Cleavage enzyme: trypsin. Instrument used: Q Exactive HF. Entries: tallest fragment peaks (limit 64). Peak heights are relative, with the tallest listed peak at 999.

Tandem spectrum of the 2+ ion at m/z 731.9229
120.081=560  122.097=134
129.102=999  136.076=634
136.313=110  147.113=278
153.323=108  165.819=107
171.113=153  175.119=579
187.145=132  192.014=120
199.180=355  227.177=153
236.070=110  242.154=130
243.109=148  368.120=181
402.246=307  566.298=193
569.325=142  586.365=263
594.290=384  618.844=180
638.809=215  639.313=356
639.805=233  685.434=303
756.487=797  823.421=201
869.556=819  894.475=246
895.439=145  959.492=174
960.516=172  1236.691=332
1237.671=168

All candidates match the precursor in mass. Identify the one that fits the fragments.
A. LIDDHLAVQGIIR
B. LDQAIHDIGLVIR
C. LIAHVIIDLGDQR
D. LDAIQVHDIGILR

Option A.

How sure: 0.99
Fragment ions:
869.556 y8
756.487 y7
175.119 y1
594.290 b5
199.180 a2
1236.691 y11
685.434 y6
586.365 y5
566.298 a5
368.120 int. DDH
618.844 y11++
227.177 b2